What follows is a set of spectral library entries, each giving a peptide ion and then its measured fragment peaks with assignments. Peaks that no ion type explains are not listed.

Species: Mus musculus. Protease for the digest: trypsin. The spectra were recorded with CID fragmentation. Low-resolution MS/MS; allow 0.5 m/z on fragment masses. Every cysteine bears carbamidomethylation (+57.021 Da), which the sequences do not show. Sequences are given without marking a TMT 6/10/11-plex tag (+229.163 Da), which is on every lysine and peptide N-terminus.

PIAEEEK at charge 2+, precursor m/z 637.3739
359.18 10 y1-NH3
376.27 59 y1
412.32 39 a2
440.32 57 b2
505.30 59 y2
506.25 10 y2 isotope
511.29 55 b3
512.24 5 b3 isotope
612.33 14 a4
616.36 65 y3-H2O
628.43 68 precursor-H2O^2
634.26 10 y3
640.33 30 b4
763.42 58 y4
769.33 52 b5
770.34 8 b5 isotope
834.40 100 y5
898.46 58 b6
947.46 17 y6
Conf.: 95%

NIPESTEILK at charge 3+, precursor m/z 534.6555
301.72 4 y3^2
376.20 57 y1
377.17 5 y1 isotope
427.33 2 b6-H2O^2
457.32 3 b2
489.28 41 y2
490.25 4 y2 isotope
491.75 22 b7-H2O^2
500.75 20 b7^2
528.52 18 precursor-H2O^3
557.28 84 b8^2
602.31 9 y3
603.22 2 y3 isotope
613.80 100 b9^2
1000.30 8 b7
Conf.: 99%

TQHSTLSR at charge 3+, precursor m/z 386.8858
298.77 10 b3^2
342.27 10 b4^2
350.53 3 y6^2
374.96 25 y3
380.89 100 precursor-H2O^3
459.11 6 b2
460.08 1 b2 isotope
476.06 7 y4
477.06 1 y4 isotope
563.06 8 y5
564.06 2 y5 isotope
Conf.: 90%

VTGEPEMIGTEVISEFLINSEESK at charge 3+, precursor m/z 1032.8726
376.21 13 y1
463.23 14 y2
464.11 4 y2 isotope
592.15 10 y3
593.27 3 y3 isotope
616.15 13 b4
617.19 4 b4 isotope
721.23 14 y4
722.27 4 y4 isotope
737.05 34 b12^2
790.17 4 y5-H2O
793.54 70 b13^2
808.18 19 y5
809.19 6 y5 isotope
828.00 10 b14-H2O^2
837.04 7 b14^2
842.25 4 b6
892.39 21 b15-H2O^2
904.21 10 y6-H2O
905.23 21 y6-NH3
906.26 9 y6-NH3 isotope
922.21 42 y6
923.24 18 y6 isotope
966.04 4 b16-H2O^2
973.19 7 b7
975.32 60 b16^2
1018.28 10 y7-NH3
1035.30 7 y7
1036.25 6 y7 isotope
1086.38 20 b8
1088.36 100 b18^2
1148.40 5 y8
1149.41 5 y8 isotope
1188.63 21 b20^2
1295.38 4 y9
1308.62 4 b22-H2O^2
1317.85 9 b22^2
1352.64 12 b23-NH3^2 or b23-H2O^2
1373.39 6 b11
1374.40 4 b11 isotope
1472.47 5 b12
1473.47 5 b12 isotope
1585.54 11 b13
1586.53 11 b13 isotope
Conf.: 99%

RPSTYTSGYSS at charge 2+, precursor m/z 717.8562
386.19 12 b1
395.10 2 y4-H2O
511.71 8 b7^2
540.22 31 b8^2
552.21 2 b3-H2O
600.99 2 y6
621.72 97 b9^2
643.23 6 a4
656.20 15 b10-H2O^2
665.24 100 b10^2
671.43 3 b4
708.75 54 precursor-H2O^2
834.26 6 b5
1005.42 3 b7-NH3
1022.42 5 b7
1049.29 10 y10
1062.46 7 b8-NH3
1079.48 17 b8
1214.53 2 a9
1242.52 14 b9
Conf.: 99%

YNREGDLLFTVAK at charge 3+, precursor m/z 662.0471
376.18 14 y1
447.14 50 y2
448.17 9 y2 isotope
482.82 100 b6^2
529.17 4 y3-NH3
539.66 8 b7^2
546.16 22 y3
547.19 5 y3 isotope
595.85 47 b8^2
647.26 39 y4
656.14 65 precursor-H2O^3
669.37 29 b9^2
710.89 13 b10-H2O^2
720.04 39 b10^2
760.61 24 b11-H2O^2 or b11-NH3^2
769.61 32 b11^2
794.34 21 y5
795.37 6 y5 isotope
805.24 25 b12^2
1020.36 35 y7
Conf.: 99%